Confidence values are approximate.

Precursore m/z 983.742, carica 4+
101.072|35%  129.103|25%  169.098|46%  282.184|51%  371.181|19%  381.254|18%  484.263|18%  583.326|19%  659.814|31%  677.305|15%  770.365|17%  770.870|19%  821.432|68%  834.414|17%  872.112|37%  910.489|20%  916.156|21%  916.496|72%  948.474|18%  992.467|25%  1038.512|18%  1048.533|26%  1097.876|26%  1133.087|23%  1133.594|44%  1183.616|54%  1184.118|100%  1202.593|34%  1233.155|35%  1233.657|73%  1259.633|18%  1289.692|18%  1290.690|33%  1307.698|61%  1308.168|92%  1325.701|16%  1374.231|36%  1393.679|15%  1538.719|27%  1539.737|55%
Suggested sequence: TPQPAFPAQHQDPPGLESLMNPRPLFEDPGYRGSGK, 0.60
Peak assignments:
101.072|35%(imm Q)  129.103|25%(y1-18)  169.098|46%(n/a)  282.184|51%(n/a)  371.181|19%(n/a)  381.254|18%(n/a)  484.263|18%(n/a)  583.326|19%(n/a)  659.814|31%(b12(2+))  677.305|15%(n/a)  770.365|17%(n/a)  770.870|19%(n/a)  821.432|68%(y8)  834.414|17%(n/a)  872.112|37%(y24(3+))  910.489|20%(n/a)  916.156|21%(n/a)  916.496|72%(n/a)  948.474|18%(n/a)  992.467|25%(n/a)  1038.512|18%(n/a)  1048.533|26%(n/a)  1097.876|26%(n/a)  1133.087|23%(n/a)  1133.594|44%(n/a)  1183.616|54%(n/a)  1184.118|100%(n/a)  1202.593|34%(y33(3+))  1233.155|35%(n/a)  1233.657|73%(n/a)  1259.633|18%(n/a)  1289.692|18%(n/a)  1290.690|33%(n/a)  1307.698|61%(n/a)  1308.168|92%(n/a)  1325.701|16%(n/a)  1374.231|36%(n/a)  1393.679|15%(n/a)  1538.719|27%(n/a)  1539.737|55%(n/a)

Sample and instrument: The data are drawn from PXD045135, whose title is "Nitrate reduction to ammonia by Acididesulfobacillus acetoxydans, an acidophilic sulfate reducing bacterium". The biological source of the sample is Acididesulfobacillus acetoxydans. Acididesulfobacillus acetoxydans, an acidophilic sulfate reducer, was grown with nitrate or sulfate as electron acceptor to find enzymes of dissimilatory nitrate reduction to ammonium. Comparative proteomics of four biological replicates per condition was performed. Conditions of this sample: strain: DSM 29876; material: cells; medium: anoxic basal medium with glycerol and yeast extract; time: mid-exponential phase; treatment: sulfate as electron acceptor (20 mM sulfate). Digest: trypsin. MS/MS on Orbitrap Exploris 480, fragmentation by HCD.